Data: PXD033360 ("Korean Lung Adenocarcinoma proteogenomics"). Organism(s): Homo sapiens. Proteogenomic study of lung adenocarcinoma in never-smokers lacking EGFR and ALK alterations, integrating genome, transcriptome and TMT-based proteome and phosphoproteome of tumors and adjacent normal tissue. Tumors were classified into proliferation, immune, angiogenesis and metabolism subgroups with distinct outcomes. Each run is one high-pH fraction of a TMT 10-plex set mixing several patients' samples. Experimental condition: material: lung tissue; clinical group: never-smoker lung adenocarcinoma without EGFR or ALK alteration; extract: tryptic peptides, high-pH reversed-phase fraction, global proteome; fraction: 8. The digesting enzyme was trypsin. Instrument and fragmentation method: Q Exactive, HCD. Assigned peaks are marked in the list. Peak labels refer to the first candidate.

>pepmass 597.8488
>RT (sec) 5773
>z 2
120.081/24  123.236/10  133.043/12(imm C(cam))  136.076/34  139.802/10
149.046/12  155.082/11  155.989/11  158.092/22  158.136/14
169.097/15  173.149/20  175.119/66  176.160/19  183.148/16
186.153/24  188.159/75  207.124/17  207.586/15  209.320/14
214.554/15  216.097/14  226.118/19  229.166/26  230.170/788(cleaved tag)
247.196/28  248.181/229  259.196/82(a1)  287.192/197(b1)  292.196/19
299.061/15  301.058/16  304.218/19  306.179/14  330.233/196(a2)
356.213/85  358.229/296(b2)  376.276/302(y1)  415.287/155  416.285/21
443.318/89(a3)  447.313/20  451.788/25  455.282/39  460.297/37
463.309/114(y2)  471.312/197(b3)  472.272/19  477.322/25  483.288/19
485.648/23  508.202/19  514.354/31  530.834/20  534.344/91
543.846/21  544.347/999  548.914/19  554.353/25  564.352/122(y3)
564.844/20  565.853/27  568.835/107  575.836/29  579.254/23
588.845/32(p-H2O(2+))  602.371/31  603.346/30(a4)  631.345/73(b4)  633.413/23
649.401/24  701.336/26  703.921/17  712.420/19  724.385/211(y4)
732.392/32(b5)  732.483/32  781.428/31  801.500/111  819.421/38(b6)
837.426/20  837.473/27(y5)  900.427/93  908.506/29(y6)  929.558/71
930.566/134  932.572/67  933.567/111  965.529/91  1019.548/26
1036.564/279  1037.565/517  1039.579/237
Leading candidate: [TMT6plex]-GAIC[Carbamidomethyl]TSK[TMT6plex]
Assignment confidence: 99%
Formula: C45[13C]8H93N11[15N]2O15S
Calculated monoisotopic mass: 1193.6844 Da
Precursor error: -1.1 ppm
Bonds covered: 6 of 6
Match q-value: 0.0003
Measured neutral mass: 1193.683 Da